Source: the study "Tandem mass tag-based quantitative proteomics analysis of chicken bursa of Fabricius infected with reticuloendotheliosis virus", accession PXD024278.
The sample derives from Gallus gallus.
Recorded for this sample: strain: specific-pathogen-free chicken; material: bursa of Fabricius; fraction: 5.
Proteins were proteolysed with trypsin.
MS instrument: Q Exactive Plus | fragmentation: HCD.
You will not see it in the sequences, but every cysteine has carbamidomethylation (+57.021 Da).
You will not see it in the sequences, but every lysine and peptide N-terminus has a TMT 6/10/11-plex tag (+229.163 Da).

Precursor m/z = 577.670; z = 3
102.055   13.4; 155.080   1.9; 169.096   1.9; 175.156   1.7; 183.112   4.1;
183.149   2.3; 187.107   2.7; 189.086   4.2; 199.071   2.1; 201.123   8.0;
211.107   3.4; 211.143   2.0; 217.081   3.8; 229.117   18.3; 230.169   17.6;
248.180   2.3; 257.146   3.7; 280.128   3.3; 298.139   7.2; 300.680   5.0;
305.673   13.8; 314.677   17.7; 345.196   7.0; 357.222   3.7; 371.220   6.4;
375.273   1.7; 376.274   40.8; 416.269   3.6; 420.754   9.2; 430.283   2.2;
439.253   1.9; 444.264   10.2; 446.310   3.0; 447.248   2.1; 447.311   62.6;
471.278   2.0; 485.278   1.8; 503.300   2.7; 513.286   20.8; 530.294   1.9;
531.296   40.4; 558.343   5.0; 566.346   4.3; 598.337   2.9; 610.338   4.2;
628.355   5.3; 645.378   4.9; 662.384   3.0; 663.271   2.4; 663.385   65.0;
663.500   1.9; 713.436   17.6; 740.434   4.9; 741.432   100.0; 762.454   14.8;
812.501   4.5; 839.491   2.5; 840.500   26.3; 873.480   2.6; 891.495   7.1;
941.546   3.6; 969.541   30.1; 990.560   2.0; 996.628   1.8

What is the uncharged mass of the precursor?
(m/z − 1.00728) × 3 = 1729.988 Da.

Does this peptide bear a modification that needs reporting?
No, none.

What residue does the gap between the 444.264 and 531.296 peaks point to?
A residue mass of 87.032, that of serine (S), matches the observed gap of 87.032.

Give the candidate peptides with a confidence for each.
DVSPIVEVSEAK [confident, 99%]

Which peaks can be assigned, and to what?
376.27 → y1
447.31 → y2
663.39 → y4
762.45 → y5
891.50 → y6
990.56 → y7
345.20 → b1
444.26 → b2
531.30 → b3
741.43 → b5
840.50 → b6
969.54 → b7
430.28 → y2-17
558.34 → y3-18
645.38 → y4-18
873.48 → y6-18
513.29 → b3-18
610.34 → b4-18
416.27 → a2
503.30 → a3
713.44 → a5
812.50 → a6
941.55 → a7
169.10 → int(VS-18)
183.15 → int(PI-28)
187.11 → int(VS)
189.09 → int(SE-28)
199.07 → int(SE-18)
201.12 → int(VE-28)
211.11 → int(VE-18)
211.14 → int(PI)
217.08 → int(SE)
229.12 → int(VE)
439.25 → int(PIVE)
102.06 → immonium E
230.17 → cleaved tag

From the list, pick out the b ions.
b1, b2, b3, b5, b6 and b7.

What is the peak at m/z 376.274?
Peak m/z 376.274 -> y1: the last residue (K), charge 1+.

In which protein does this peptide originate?
Calpastatin (CAST, A0A8V0YDK0), residues 350 to 361; it is shared, with other genes numbering 1.